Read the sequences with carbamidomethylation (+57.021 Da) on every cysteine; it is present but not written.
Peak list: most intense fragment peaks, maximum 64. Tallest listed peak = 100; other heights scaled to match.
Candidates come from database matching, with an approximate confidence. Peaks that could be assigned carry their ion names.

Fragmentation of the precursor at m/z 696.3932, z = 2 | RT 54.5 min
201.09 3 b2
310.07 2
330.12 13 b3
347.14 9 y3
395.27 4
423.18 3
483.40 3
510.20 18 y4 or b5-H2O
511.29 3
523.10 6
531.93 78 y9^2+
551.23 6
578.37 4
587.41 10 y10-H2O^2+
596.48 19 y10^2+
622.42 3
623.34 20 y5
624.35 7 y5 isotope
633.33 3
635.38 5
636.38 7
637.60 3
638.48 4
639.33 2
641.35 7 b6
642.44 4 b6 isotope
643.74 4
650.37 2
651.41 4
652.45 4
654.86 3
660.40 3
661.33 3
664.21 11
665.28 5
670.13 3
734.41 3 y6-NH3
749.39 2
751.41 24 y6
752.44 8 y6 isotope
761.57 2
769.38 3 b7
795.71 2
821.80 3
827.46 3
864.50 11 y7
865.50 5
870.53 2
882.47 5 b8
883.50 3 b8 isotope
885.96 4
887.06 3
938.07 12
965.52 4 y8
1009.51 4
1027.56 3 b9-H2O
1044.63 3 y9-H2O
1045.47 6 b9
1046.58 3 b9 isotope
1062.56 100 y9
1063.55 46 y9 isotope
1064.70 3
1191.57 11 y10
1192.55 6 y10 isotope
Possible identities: {"SLEPTLQLYTVK": 0.99}
Calculated mass: 1390.7708 Da
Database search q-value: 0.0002
From protein: Flagellar attachment zone protein 1 (TCDM_07343, V5BAB9)
Residues: 850-861
Protein's organism: Trypanosoma cruzi
Stretches of unproven order: S1-L2, T10-K12

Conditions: Species: Trypanosoma cruzi Dm28c. Conditions of this sample: strain: Dm28c; genotype: wild type. enzyme=trypsin. Spectra were acquired on LTQ Orbitrap XL ETD. MS2 resolution: low (0.5 m/z tolerance).